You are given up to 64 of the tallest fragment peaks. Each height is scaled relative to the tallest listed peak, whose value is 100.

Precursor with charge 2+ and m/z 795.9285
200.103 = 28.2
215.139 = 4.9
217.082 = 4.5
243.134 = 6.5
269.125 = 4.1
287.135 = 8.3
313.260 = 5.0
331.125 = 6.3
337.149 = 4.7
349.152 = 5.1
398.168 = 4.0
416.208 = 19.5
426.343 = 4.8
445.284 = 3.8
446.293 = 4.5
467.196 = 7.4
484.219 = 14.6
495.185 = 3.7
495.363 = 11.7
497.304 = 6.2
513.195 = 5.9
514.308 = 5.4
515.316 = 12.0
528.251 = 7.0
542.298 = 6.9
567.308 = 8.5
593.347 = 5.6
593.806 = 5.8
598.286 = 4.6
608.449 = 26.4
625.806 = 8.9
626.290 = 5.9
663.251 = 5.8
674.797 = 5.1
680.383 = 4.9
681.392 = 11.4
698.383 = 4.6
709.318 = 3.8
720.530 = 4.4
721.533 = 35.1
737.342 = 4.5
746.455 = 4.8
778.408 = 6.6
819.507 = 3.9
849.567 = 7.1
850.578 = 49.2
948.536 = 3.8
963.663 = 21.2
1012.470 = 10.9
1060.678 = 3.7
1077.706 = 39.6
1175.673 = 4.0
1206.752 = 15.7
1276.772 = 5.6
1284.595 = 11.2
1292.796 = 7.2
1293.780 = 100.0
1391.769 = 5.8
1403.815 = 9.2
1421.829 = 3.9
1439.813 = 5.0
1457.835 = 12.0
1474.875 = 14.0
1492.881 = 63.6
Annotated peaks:
y2 +K[+4.0251]R[+6.0201]: 313.260
y3 +L: 426.343
y4 +S[+79.9663]: 593.347
y6 +LL: 819.507
y7 +E: 948.536
y9 +NL: 1175.673
y11 +SE: 1391.769
b2 +AQ: 200.103
b3 +S: 287.135
y4-H3PO4: 495.363
y5-H3PO4: 608.449
y6-H3PO4: 721.533
y7-H3PO4: 850.578
y8-H3PO4: 963.663
y9-H3PO4: 1077.706
y10-H3PO4: 1206.752
y11-H3PO4: 1293.780
y12-H3PO4: 1421.829
b3-H2O: 269.125
b4-H2O: 398.168
b5-NH3: 513.195
b6-NH3: 626.290
internal LE-CO: 215.139
internal SE: 217.082
internal LE: 243.134
internal SEN: 331.125
Best hit: AQSENLELLS[+79.9663]LK[+4.0251]R[+6.0201]
P(correct): 99%
Other possibilities: none close
PTMs: phosphorylation on S10, a SILAC label on K12 and a heavy SILAC label on R13
Monoisotopic mass: 1589.8423 Da
Precursor error: +0.1 ppm
Matched intensity: 55%
Backbone bonds with an ion: 8 of 12
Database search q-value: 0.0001
Neutral mass: 1589.842 Da
Order not fixed by the main ion series: A1-Q2, N5-L6, K12-R13

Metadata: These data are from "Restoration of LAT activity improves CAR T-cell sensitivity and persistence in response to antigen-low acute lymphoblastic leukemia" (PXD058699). Organism(s): Homo sapiens. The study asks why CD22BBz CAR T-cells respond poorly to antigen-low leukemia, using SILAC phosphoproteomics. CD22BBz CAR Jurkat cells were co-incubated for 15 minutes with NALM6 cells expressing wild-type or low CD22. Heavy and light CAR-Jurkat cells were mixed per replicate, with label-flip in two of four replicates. Digestion protease: trypsin. What were the spectra measured on? Q Exactive HF-X. Fragments with a clear isotope pattern were recalculated as singly charged ions.